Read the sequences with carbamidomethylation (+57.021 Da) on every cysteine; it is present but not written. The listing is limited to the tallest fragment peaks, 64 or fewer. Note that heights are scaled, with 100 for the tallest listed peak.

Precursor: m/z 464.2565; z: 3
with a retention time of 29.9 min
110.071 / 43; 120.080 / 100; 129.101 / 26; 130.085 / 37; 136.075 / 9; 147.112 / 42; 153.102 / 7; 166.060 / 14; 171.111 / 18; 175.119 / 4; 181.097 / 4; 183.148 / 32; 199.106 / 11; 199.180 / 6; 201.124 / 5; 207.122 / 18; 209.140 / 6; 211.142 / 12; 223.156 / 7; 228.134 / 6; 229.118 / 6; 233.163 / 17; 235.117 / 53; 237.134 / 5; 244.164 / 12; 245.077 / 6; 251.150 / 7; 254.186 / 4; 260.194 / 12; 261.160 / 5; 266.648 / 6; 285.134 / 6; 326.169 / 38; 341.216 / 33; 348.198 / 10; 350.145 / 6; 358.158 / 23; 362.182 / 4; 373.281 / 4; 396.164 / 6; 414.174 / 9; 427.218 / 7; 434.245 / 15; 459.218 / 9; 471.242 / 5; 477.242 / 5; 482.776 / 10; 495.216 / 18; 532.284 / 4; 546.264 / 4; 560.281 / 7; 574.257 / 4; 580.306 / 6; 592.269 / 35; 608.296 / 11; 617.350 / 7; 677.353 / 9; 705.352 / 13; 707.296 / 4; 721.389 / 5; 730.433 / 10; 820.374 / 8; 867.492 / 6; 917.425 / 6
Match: TPLDPHLEDLIK
Probability: 0.99
Molecular formula: C63H103N15O20
Monoisotopic mass: 1389.7504 Da
Error: -1.9 ppm
Intensity explained: 45%
Cleavages seen: 8 of 11
Order not fixed by the main ion series: T1-P2, L3-D4, E8-D9
Labelled peaks:
110.071 / 43 [immonium H]; 120.080 / 100 [n/a]; 129.101 / 26 [y1-H2O]; 130.085 / 37 [y1-NH3]; 136.075 / 9 [n/a]; 147.112 / 42 [y1]; 153.102 / 7 [n/a]; 166.060 / 14 [n/a]; 171.111 / 18 [a2]; 175.119 / 4 [n/a]; 181.097 / 4 [b2-H2O]; 183.148 / 32 [n/a]; 199.106 / 11 [b2]; 199.180 / 6 [n/a]; 201.124 / 5 [n/a]; 207.122 / 18 [n/a]; 209.140 / 6 [n/a]; 211.142 / 12 [n/a]; 223.156 / 7 [n/a]; 228.134 / 6 [n/a]; 229.118 / 6 [n/a]; 233.163 / 17 [n/a]; 235.117 / 53 [n/a]; 237.134 / 5 [n/a]; 244.164 / 12 [n/a]; 245.077 / 6 [n/a]; 251.150 / 7 [n/a]; 254.186 / 4 [n/a]; 260.194 / 12 [y2]; 261.160 / 5 [n/a]; 266.648 / 6 [n/a]; 285.134 / 6 [n/a]; 326.169 / 38 [internal PLD]; 341.216 / 33 [n/a]; 348.198 / 10 [n/a]; 350.145 / 6 [internal DPH]; 358.158 / 23 [internal LED]; 362.182 / 4 [n/a]; 373.281 / 4 [y3]; 396.164 / 6 [n/a]; 414.174 / 9 [n/a]; 427.218 / 7 [b4]; 434.245 / 15 [y7++]; 459.218 / 9 [n/a]; 471.242 / 5 [internal LEDL]; 477.242 / 5 [internal PHLE]; 482.776 / 10 [y8++]; 495.216 / 18 [internal HLED]; 532.284 / 4 [n/a]; 546.264 / 4 [n/a]; 560.281 / 7 [internal PLDPH]; 574.257 / 4 [n/a]; 580.306 / 6 [n/a]; 592.269 / 35 [internal PHLED]; 608.296 / 11 [n/a]; 617.350 / 7 [y5]; 677.353 / 9 [n/a]; 705.352 / 13 [internal PHLEDL]; 707.296 / 4 [n/a]; 721.389 / 5 [n/a]; 730.433 / 10 [y6]; 820.374 / 8 [n/a]; 867.492 / 6 [y7]; 917.425 / 6 [n/a]

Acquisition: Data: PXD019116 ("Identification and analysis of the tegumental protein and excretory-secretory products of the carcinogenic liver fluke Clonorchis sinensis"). Species listed for the study: Rattus norvegicus and Clonorchis sinensis. Proteins in urea lysis buffer were acetone precipitated, reduced, alkylated and trypsin digested, then desalted on Strata X SPE. NanoLC (EASY-nLC 1000, C18) coupled to an LTQ Orbitrap Elite, data-dependent top-20 HCD. Conditions of this sample: time: adult stage. Cleaved with trypsin. Spectra were acquired on LTQ Orbitrap Elite.